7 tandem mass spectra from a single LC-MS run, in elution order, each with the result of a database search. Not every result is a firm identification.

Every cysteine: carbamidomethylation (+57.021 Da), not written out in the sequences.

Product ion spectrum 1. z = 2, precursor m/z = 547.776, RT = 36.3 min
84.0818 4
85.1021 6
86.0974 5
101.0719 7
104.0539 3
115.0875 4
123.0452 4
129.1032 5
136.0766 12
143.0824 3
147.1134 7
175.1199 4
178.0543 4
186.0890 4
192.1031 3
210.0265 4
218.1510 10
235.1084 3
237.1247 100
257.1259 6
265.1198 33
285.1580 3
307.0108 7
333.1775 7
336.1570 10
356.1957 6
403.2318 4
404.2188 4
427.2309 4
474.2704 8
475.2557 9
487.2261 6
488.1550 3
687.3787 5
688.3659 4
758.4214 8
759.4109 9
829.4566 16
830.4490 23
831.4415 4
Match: TYAANVAAN(+0.98)AK
Probability: 0.85
Runners-up: TYAAN(+0.98)VAANAK, probability 0.15
These differ only in where the modification sits.
Modifications: deamidation on N9
What each peak is under the best match: 147.1134 y1 +K | 218.1510 y2 +A | 333.1775 y3 +N(+0.98) | 404.2188 y4 +A | 475.2557 y5 +A | 688.3659 y7 +NV | 759.4109 y8 +A | 830.4490 y9 +A | 265.1198 b2 +TY | 336.1570 b3 +A | 129.1032 y1-H2O | 237.1247 a2 | 115.0875 internal AA-CO | 143.0824 internal AA | 186.0890 internal AN | 235.1084 internal YA | 257.1259 internal AAN | 285.1580 internal ANV | 356.1957 internal AANV | 84.0818 immonium K-NH3 | 136.0766 immonium Y

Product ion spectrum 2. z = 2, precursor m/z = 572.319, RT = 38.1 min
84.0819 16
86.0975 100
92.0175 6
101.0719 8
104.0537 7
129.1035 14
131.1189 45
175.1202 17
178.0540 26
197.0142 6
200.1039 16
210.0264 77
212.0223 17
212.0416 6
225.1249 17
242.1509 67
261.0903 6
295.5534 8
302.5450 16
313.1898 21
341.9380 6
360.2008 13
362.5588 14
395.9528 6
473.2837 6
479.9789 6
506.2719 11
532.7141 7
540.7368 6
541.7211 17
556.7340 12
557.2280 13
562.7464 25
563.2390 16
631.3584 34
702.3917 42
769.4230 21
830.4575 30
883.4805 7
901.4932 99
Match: LQAQAGTLGQR isolated at M+1
Probability: 0.95
Runners-up: none close
Modifications: none
What each peak is: 175.1202 y1 +R | 360.2008 y3 +GQ | 473.2837 y4 +L | 631.3584 y6 +GT | 702.3917 y7 +A | 830.4575 y8 +Q | 901.4932 y9 +A | 242.1509 b2 +LQ | 313.1898 b3 +A | 883.4805 y9-H2O | 506.2719 y10-H2O(2+) | 225.1249 b2-NH3 | 200.1039 internal QA | 86.0975 immonium L/I | 101.0719 immonium Q

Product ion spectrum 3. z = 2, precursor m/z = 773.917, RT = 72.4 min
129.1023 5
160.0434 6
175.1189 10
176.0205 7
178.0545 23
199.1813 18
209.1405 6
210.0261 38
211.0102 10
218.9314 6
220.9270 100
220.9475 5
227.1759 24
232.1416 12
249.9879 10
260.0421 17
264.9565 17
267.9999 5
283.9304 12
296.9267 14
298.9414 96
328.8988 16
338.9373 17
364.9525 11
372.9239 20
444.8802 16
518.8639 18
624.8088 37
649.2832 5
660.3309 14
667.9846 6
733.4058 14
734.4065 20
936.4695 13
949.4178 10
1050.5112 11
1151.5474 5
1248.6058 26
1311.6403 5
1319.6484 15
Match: IIAPTNSDGPAYIGR isolated at M+2
Probability: 0.30
Runners-up: IIAPTN(+0.98)SDGPAYIGR isolated at M+1, probability 0.20; AVFREGAWRIEGR, probability 0.15
What each peak is under the best match: 175.1189 y1 +R | 232.1416 y2 +G | 733.4058 y7 | 227.1759 b2 +II | 199.1813 a2 | 734.4065 y7+i

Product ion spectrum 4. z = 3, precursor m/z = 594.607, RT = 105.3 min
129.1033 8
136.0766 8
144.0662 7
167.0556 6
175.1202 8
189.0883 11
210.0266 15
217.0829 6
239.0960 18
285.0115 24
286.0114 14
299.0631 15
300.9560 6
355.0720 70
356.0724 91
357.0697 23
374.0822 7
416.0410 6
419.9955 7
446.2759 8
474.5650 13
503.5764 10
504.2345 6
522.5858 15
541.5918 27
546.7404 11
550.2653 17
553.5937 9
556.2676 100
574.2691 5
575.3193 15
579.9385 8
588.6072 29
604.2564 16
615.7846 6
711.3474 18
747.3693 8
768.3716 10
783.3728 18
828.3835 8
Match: DTGSPIMVPVGDETLGR + a calcium ion in place of two protons (+37.947 Da) (site open)
Probability: 0.40
Runners-up: none close
What each peak is: 175.1202 y1 +R | 446.2759 y4 +TLG | 575.3193 y5 +E | 711.3474 y13(2+) | 503.5764 y14(3+) +S | 783.3728 y15(2+) +G | 522.5858 y15(3+) | 556.2676 y16(3+) +T | 217.0829 b2 +DT | 189.0883 a2 | 588.6072 parent-H2O(3+)

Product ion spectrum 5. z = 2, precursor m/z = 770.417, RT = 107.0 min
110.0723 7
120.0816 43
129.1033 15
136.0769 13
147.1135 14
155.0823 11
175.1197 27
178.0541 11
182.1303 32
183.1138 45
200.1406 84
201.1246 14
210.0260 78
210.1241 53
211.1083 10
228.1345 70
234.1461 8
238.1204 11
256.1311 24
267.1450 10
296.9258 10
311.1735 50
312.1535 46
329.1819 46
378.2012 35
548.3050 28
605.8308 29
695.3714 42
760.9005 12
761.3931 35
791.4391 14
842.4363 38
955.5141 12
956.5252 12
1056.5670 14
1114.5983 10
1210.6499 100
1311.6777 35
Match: QVTPGTLFFAVSGSK isolated at M+1
Probability: 0.99
Runners-up: none close
Modifications: none
What each peak is: 147.1135 y1 +K | 234.1461 y2 +S | 378.2012 y4 +SG | 548.3050 y6 +AV | 695.3714 y7 +F | 842.4363 y8 +F | 955.5141 y9 +L | 1056.5670 y10 +T | 1210.6499 y12 +PG | 605.8308 y12(2+) | 1311.6777 y13 +T | 228.1345 b2 +QV | 329.1819 b3 +T | 129.1033 y1-H2O | 210.1241 b2-H2O | 211.1083 b2-NH3 | 311.1735 b3-H2O | 312.1535 b3-NH3 | 200.1406 a2 | 760.9005 parent-H2O(2+) | 761.3931 parent-NH3(2+) | 155.0823 internal PG | 183.1138 internal VT-H2O | 201.1246 internal VT | 238.1204 internal TPG-H2O | 256.1311 internal TPG | 120.0816 immonium F | 956.5252 y9+i

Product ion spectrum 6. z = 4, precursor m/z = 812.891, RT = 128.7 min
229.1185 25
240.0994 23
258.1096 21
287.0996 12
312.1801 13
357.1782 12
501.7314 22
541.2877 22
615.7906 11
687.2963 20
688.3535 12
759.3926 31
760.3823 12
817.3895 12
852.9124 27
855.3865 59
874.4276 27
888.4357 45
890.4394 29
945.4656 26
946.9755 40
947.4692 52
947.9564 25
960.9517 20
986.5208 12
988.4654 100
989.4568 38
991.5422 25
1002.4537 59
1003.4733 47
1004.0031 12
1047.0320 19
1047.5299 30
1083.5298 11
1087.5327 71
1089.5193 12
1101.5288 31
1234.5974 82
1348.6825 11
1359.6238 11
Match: AEEKNDPAFVEQLAANGDIFVNDAFSAAHR isolated at M+2
Probability: 0.80
Runners-up: AEEKNDPAFVEQ(+0.98)LAANGDIFVNDAFSAAHR isolated at M+1, probability 0.15
Either deamidation, or the instrument picked a heavier isotope.
What each peak is under the best match: 312.1801 y2 +HR | 541.2877 y5 +SAA | 688.3535 y6 +F | 759.3926 y7 +A | 874.4276 y8 +D | 988.4654 y9 +N | 1087.5327 y10 +V | 1234.5974 y11 +F | 760.3823 y14(2+) +GDI | 817.3895 y15(2+) +N | 852.9124 y16(2+) +A | 888.4357 y17(2+) +A | 687.2963 b6 | 855.3865 b8 +PA | 1002.4537 b9 +F | 501.7314 b9(2+) | 1101.5288 b10 +V | 615.7906 b11(2+) +E | 1083.5298 b10-H2O | 229.1185 internal VE | 240.0994 internal EQ-H2O | 258.1096 internal EQ | 287.0996 internal NGD | 357.1782 internal VEQ

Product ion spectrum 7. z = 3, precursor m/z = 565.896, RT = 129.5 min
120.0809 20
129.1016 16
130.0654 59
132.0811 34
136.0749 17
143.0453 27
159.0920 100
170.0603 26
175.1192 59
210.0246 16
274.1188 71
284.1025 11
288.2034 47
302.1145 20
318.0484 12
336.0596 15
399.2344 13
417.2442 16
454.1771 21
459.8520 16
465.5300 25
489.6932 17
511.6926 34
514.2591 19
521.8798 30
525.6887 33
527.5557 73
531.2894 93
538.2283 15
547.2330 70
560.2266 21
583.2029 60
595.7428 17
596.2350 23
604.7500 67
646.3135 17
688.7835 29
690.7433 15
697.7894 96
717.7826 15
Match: DWWDFYVDNEIR + a calcium ion in place of two protons (+37.947 Da) (site open)
Probability: 0.90
Runners-up: none close
What each peak is: 175.1192 y1 +R | 288.2034 y2 +I | 417.2442 y3 +E | 531.2894 y4 +N | 547.2330 y8(2+) | 604.7500 y9(2+) +D | 697.7894 y10(2+) +W | 465.5300 y10(3+) | 527.5557 y11(3+) +W | 302.1145 b2 +DW | 399.2344 y3-H2O | 514.2591 y4-NH3 | 538.2283 y8-H2O(2+) | 595.7428 y9-H2O(2+) | 596.2350 y9-NH3(2+) | 688.7835 y10-H2O(2+) | 284.1025 b2-H2O | 274.1188 a2 | 560.2266 parent-NH3(3+) | 120.0809 immonium F | 136.0749 immonium Y | 159.0920 immonium W

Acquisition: Proteins were proteolysed with trypsin. These spectra were measured on Q Exactive.